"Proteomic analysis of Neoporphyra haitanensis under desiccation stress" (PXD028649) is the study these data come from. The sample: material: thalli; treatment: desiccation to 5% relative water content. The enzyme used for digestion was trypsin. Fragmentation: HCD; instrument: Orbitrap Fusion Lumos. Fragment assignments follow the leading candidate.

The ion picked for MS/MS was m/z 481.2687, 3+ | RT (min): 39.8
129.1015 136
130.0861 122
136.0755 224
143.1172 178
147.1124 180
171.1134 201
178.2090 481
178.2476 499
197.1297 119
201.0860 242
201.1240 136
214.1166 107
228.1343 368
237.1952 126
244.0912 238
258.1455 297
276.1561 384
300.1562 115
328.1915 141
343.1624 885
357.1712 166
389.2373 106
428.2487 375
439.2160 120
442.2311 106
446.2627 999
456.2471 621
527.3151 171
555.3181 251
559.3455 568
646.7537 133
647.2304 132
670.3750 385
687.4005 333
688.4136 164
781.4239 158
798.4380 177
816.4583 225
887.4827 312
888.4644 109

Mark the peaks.
mz,ion
147.1124,y1 +K
276.1561,y2 +E
389.2373,y3 +I
446.2627,y4 +G
559.3455,y5 +L
687.4005,y6 +Q
816.4583,y7 +E
887.4827,y8 +A
228.1343,b2 +VQ
343.1624,b3 +D
456.2471,b4 +I
555.3181,b5 +V
129.1015,y1-H2O
130.0861,y1-NH3
258.1455,y2-H2O
428.2487,y4-H2O
670.3750,y6-NH3
798.4380,y7-H2O
439.2160,b4-NH3
143.1172,VA-CO internal
171.1134,VA internal
201.0860,AE internal
244.0912,QD internal
300.1562,VAE internal
442.2311,AEQL internal

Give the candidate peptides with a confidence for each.
VQDIVAEQLGIEK, probability 99%

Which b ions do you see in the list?
b2, b3, b4 and b5.